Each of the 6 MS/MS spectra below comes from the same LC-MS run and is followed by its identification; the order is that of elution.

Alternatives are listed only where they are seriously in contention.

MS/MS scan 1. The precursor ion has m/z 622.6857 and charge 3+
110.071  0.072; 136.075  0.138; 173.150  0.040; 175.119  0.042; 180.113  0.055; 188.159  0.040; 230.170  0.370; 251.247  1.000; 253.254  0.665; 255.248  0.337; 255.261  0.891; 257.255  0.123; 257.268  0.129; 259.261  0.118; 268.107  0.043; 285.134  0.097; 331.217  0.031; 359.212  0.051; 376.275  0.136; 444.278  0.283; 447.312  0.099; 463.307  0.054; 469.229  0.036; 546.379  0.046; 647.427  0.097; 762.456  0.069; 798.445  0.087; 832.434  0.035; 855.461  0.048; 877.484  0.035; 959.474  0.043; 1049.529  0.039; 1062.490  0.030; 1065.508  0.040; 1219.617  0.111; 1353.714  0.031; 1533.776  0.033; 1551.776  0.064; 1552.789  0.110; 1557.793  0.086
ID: (tmt)-ETK(tmt)GDDDTVAK(tmt) 90%
Protein match: Mitochondria-eating protein C-terminal domain-containing protein (MGAL_10B048980, A0A8B6BW48); Residues: 458-468
Fragment annotation: y1 = 376.275, y2 = 447.312, y3 = 546.379, y4 = 647.427, y5 = 762.456, y6 = 877.484, y8 = 1049.529, b1 = 359.212, b7 = 1219.617, a1 = 331.217, tag ion = 230.170

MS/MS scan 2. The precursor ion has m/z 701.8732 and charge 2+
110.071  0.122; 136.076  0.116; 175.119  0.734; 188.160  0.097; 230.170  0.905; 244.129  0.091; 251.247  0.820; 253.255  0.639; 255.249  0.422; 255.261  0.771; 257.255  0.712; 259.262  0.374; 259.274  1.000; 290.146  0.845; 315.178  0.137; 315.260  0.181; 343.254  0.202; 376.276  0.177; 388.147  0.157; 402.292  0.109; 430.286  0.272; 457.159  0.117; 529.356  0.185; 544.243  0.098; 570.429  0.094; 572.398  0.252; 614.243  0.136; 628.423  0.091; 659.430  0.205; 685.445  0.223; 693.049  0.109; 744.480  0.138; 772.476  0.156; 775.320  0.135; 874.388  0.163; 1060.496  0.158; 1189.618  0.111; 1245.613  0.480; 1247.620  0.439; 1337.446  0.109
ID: (tmt)-LSVVGSPEDDR 99%
Protein match: STE20-like kinase (MGAL_10B065022, A0A8B6CCH4); Residues: 1121-1131
Fragment annotation: y1 = 175.119, y2 = 290.146, y7 = 775.320, y8 = 874.388, y10 = 1060.496, b1 = 343.254, b2 = 430.286, b3 = 529.356, b4 = 628.423, b5 = 685.445, b6 = 772.476, y3-NH3 = 388.147, y5-NH3 = 614.243, a1 = 315.260, a2 = 402.292, a6 = 744.480, VGS internal = 244.129, PEDD internal = 457.159, tag ion = 230.170

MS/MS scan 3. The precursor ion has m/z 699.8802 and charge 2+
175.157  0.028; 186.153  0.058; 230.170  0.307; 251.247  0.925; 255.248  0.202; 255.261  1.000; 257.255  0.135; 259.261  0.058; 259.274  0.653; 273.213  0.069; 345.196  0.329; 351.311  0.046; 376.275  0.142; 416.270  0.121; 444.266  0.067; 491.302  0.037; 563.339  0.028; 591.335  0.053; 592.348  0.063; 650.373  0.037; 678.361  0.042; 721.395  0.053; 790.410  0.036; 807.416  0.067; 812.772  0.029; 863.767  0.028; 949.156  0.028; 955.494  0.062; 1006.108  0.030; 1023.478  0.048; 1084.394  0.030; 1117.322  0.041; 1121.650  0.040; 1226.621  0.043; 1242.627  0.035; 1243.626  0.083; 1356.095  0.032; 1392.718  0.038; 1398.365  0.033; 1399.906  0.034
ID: (tmt)-DVFSETDK(tmt) 99%
Protein match: U2-associated protein SR140 (MGAL_10B030996, A0A8B6BK12); Residues: 363-370
Fragment annotation: y1 = 376.275, y2 = 491.302, y3 = 592.348, y4 = 721.395, y6 = 955.494, b1 = 345.196, b2 = 444.266, b3 = 591.335, b4 = 678.361, b5 = 807.416, b7 = 1023.478, y5-H2O = 790.410, a2 = 416.270, a3 = 563.339, a4 = 650.373, tag ion = 230.170

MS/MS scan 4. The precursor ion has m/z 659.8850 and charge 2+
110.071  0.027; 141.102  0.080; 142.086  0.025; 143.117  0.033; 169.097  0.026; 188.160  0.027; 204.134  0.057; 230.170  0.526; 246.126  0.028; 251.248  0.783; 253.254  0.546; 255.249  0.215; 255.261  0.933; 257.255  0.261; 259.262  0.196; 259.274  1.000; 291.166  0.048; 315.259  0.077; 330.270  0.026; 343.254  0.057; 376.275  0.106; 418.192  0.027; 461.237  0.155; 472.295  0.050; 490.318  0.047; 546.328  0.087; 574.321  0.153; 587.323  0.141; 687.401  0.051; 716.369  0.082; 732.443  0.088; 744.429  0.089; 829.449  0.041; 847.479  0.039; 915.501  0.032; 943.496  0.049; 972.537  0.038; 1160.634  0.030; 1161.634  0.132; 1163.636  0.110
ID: (tmt)-LEDELNK(tmt) 90%
Fragment annotation: y1 = 376.275, y2 = 490.318, y4 = 732.443, y5 = 847.479, b1 = 343.254, b2 = 472.295, b3 = 587.323, b4 = 716.369, b5 = 829.449, b6 = 943.496, a1 = 315.259, a6 = 915.501, tag ion = 230.170

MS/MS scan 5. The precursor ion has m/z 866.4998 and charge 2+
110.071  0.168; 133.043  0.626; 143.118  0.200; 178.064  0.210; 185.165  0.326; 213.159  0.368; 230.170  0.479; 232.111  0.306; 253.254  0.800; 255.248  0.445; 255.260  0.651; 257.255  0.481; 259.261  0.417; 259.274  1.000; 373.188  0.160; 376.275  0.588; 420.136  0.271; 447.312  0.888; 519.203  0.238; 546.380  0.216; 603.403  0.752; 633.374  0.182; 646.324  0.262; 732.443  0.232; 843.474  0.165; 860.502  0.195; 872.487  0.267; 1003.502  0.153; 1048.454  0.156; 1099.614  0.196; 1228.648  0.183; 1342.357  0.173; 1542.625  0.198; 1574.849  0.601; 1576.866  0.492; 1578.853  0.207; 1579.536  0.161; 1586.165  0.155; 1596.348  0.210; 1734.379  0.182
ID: (tmt)-ASEEILQVEQK(tmt) 99%
Protein match: Template-activating factor I (MGAL_10B050557, A0A8B6DC85); Residues: 57-67
Fragment annotation: y1 = 376.275, y3 = 633.374, y4 = 732.443, y5 = 860.502, b4 = 646.324, b6 = 872.487, b8 = 1099.614, b9 = 1228.648, y5-NH3 = 843.474, tag ion = 230.170

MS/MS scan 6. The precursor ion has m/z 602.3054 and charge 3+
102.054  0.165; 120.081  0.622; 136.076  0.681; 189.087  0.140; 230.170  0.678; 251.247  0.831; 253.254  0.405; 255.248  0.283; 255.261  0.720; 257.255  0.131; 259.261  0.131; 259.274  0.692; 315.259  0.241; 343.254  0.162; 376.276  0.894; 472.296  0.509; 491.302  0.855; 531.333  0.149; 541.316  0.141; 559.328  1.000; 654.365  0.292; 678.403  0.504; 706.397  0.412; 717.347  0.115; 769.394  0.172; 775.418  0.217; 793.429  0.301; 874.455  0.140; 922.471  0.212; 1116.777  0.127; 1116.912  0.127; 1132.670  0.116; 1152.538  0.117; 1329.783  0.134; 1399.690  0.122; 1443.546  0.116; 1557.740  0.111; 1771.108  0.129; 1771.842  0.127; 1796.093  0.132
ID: (tmt)-IESFSENDYDK(tmt) 99%
Protein match: NTR domain-containing protein (MGAL_10B092205A, A0A8B6BPL4); Residues: 57-67
Fragment annotation: y1 = 376.276, y2 = 491.302, y3 = 654.365, y4 = 769.394, b1 = 343.254, b2 = 472.296, b3 = 559.328, b4 = 706.397, b5 = 793.429, b6 = 922.471, b3-H2O = 541.316, b5-H2O = 775.418, a1 = 315.259, a3 = 531.333, a4 = 678.403, Imm-E = 102.054, Imm-F = 120.081, Imm-Y = 136.076, tag ion = 230.170

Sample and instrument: The sample was taken from Mytilus galloprovincialis. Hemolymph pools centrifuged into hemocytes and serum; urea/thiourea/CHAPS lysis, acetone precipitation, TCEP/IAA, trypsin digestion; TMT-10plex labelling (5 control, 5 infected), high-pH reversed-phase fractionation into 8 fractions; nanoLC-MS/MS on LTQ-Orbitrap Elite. Conditions of this sample: run type: fraction series; material: hemocytes; tmt mix: 5 control and 5 Vibrio splendidus infected pools; fraction: high pH fraction 3. Protease for the digest: trypsin. These spectra were measured on LTQ Orbitrap Elite.